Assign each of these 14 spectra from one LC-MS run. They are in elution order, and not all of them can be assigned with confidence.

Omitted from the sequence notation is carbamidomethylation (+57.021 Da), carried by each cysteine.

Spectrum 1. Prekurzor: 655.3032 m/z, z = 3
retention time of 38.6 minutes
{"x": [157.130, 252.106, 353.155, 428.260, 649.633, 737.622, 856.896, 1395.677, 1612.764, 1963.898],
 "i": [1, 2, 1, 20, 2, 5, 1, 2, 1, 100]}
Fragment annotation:
856.896,y17^2
252.106,b2
353.155,b3
649.633,prec-NH3^3
1963.898,prec
Putative IDs:
1) HNTPCGAATGIDHGDALEK | 60%

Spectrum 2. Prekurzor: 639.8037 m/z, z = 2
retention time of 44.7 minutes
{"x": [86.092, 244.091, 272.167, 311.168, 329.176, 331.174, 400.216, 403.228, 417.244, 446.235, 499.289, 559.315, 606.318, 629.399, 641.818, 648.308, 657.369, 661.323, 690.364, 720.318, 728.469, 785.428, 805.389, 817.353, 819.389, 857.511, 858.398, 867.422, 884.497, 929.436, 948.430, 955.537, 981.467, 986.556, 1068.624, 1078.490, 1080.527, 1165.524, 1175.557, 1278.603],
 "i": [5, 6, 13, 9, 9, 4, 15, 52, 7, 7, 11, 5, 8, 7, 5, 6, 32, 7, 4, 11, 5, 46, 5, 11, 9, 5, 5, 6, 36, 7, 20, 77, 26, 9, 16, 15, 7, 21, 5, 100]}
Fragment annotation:
446.235,y4
559.315,y5
690.364,y6
805.389,y7
1078.490,y10
1165.524,y11
1278.603,prec
Putative IDs:
1) ISGSEDMIAEAR | 90%

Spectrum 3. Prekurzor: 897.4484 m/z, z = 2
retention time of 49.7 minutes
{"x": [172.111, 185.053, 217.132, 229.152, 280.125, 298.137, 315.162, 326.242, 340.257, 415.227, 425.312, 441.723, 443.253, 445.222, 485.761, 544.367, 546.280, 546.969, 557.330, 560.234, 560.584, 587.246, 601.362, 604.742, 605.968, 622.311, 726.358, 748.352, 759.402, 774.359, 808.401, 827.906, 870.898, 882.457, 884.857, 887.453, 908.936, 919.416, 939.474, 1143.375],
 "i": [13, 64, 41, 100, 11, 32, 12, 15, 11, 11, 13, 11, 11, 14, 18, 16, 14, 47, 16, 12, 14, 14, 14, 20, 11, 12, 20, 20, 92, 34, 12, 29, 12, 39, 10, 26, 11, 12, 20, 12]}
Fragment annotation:
443.253,y4
774.359,y7
887.453,y8
445.222,b8-H2O^2
Putative IDs:
1) DKNTVYSVIEDSPAQK | 60%

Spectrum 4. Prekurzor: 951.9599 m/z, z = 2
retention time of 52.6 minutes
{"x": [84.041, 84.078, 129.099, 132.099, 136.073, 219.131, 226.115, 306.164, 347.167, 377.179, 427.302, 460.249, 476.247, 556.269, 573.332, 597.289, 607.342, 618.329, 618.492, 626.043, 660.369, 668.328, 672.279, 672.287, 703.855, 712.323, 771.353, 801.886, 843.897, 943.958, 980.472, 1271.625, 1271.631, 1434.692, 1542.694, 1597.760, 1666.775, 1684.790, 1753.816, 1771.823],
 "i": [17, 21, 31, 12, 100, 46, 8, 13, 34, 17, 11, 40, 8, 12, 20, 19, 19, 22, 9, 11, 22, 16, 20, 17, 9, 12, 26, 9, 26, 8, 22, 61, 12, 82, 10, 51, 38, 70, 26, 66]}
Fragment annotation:
219.131,y2
306.164,y3
427.302,b4
1271.625,b11
1434.692,b12
1597.760,b13
1684.790,b14
1771.823,b15
1666.775,b14-H2O
1753.816,b15-H2O
136.073,immonium Y
Putative IDs:
1) KGLKPEPYNEDYYSSL | 90%

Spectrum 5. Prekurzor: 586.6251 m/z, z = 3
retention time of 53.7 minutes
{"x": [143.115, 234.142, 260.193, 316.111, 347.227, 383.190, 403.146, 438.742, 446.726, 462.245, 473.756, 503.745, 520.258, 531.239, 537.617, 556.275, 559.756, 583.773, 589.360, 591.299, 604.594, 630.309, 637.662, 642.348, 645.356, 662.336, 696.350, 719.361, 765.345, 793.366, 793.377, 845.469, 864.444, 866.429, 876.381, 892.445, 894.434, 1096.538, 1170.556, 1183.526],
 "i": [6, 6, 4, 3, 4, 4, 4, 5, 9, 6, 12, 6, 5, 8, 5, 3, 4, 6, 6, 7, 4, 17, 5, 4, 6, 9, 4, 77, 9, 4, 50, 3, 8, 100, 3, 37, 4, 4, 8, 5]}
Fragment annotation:
234.142,y2
347.227,y3
591.299,y5
662.336,y6
719.361,y7
866.429,y8
630.309,b6
793.377,b7
892.445,b8
446.726,b8^2
520.258,b9^2
1096.538,b10
556.275,y10-NH3^2
864.444,a8
403.146,int(DTAD)
Putative IDs:
1) VKDTADYVFGAEDLSK | 99%

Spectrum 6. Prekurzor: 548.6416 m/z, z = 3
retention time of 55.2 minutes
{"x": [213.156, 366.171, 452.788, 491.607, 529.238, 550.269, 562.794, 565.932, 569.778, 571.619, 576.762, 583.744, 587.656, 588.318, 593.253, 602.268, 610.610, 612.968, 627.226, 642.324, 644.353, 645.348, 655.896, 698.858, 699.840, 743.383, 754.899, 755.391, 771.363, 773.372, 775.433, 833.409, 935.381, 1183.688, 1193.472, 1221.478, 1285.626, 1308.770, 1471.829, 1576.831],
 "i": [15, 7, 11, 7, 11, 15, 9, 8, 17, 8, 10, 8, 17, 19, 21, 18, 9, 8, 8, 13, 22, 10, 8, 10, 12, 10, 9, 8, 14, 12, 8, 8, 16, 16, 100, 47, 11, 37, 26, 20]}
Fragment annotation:
1308.770,y12
1471.829,y13
529.238,b5-H2O
Putative IDs:
1) ATYPNTGLKPLEALR | 60%

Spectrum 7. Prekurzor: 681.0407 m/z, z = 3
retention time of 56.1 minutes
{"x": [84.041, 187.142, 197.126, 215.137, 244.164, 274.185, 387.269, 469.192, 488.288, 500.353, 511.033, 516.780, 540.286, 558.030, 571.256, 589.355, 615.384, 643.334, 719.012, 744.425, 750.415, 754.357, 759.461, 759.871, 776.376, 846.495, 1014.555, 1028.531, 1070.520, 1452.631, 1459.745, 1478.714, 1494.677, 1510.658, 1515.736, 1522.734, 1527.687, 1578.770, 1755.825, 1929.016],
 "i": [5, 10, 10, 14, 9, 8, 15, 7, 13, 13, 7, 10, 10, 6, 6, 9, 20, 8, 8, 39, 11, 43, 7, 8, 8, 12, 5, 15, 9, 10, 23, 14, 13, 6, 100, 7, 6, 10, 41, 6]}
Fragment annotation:
274.185,y2
Putative IDs:
1) IFIRPDPSILKDEDQVR | 60%

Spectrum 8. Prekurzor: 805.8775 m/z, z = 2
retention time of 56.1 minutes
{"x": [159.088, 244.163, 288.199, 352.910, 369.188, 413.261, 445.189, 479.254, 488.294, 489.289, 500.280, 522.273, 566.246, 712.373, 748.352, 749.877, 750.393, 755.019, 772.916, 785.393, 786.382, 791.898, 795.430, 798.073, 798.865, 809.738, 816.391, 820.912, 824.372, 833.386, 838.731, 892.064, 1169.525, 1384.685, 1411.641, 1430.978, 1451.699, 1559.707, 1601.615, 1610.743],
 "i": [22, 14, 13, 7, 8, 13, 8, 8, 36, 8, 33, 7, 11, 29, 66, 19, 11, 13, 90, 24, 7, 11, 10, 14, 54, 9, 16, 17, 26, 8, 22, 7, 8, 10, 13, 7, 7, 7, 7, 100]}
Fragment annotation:
1169.525,y10
1411.641,y12
1610.743,prec
Putative IDs:
1) AQEIMEAFQDDSVK | 60%

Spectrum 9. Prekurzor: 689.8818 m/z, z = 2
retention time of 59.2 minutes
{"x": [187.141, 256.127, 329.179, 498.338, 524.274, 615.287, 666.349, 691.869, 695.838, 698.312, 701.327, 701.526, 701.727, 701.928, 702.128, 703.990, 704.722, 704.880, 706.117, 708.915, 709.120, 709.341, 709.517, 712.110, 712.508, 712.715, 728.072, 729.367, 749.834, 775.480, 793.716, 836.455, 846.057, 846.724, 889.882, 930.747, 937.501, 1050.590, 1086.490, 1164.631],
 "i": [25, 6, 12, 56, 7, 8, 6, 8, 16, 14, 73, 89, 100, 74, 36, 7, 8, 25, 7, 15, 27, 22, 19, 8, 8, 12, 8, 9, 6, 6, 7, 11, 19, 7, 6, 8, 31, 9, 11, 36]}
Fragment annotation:
524.274,y4
666.349,y6
836.455,y8
937.501,y9
1050.590,y10
1164.631,y11
Putative IDs:
1) TINLTVAAAYVDK | 99%

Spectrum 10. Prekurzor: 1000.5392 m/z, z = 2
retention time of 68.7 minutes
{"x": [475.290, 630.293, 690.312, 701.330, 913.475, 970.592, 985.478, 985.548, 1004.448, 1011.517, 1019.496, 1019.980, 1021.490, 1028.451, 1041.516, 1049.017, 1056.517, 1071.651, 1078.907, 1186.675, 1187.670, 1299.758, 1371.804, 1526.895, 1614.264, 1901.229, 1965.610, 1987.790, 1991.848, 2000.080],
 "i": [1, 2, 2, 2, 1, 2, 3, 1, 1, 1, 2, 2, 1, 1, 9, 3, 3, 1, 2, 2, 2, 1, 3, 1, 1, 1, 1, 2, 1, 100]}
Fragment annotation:
970.592,y10
1071.651,y11
1186.675,y12
1299.758,y13
1526.895,y16
630.293,b6
701.330,b7
2000.080,prec
1187.670,y12 isotope
Putative IDs:
1) DINMGVAIDTPSGLTVAVVK | 90%

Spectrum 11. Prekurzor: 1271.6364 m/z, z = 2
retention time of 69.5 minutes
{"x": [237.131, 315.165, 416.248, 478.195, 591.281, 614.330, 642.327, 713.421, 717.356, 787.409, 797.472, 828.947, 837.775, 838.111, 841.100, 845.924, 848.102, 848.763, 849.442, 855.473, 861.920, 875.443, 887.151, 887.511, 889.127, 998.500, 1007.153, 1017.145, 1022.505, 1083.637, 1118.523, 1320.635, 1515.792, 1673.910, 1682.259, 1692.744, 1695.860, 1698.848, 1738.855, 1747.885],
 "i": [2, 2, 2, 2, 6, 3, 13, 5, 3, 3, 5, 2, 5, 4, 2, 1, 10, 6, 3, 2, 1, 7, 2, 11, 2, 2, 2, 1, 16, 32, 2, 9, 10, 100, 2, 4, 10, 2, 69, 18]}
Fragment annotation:
416.248,y4
713.421,y7
1738.855,y16
Putative IDs:
1) IYGNELNYSDTVIAFEPSIPATK | 60%

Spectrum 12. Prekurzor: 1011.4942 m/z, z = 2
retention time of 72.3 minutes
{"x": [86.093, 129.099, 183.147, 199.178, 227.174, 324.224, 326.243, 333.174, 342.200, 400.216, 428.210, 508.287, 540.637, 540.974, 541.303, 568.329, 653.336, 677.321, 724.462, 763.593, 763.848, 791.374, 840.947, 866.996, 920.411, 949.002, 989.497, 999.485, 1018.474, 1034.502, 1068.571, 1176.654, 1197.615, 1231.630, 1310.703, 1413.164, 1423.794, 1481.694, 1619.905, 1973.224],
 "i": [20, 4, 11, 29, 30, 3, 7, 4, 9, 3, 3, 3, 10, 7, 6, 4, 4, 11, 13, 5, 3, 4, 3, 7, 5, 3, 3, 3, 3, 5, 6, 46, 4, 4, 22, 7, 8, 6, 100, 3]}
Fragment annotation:
677.321,y5
791.374,y6
920.411,y7
1481.694,y12
428.210,b5
541.303,b6
989.497,b10
1231.630,b12
Putative IDs:
1) AGADIIFTEALENPEEFR | 90%

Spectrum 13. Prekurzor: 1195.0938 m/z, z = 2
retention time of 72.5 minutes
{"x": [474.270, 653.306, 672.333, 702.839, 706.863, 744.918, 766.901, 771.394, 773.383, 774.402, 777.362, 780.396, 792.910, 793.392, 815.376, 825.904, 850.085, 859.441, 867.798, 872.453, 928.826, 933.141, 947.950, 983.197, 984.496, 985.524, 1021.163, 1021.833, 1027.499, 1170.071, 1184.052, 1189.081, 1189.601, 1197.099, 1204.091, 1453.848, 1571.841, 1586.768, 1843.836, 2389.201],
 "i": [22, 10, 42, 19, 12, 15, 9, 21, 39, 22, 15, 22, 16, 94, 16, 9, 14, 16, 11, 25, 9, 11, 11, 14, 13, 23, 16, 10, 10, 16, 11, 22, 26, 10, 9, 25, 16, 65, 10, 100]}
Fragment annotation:
672.333,y6
773.383,y7
872.453,y8
985.524,y9
2389.201,prec
Putative IDs:
1) ADGSIISFEENAAVLVTPDGEVR | 60%

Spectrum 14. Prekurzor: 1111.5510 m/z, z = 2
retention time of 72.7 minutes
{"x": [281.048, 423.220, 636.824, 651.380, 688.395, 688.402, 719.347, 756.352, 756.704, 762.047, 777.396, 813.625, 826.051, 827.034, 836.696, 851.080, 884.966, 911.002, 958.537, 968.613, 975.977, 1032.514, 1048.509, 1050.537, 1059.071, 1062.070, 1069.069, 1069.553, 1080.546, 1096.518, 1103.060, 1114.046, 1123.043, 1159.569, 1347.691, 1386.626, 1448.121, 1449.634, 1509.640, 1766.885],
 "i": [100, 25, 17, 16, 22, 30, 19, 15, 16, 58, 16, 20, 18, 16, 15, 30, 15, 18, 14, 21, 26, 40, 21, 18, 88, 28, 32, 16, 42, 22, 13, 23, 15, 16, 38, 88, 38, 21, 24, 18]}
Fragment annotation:
688.402,y6
1347.691,y12-H2O
Putative IDs:
1) DLDNQALSSFSDIQGLELTR | 60%

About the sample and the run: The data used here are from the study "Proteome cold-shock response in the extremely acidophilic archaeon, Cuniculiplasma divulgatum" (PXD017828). Organism of origin: Cuniculiplasma divulgatum. The study asks how the acidophilic archaeon Cuniculiplasma divulgatum responds to a short cold shock. Triplicate exponential cultures grown at 37 °C were split; one half was placed at 0 °C for 3 h while the other half stayed at 37 °C, and intracellular proteomes were compared by label-free quantification. Recorded for this sample: strain: S5 (JCM 30642T); material: cells; medium: modified DSMZ medium 88. Cleaved with trypsin.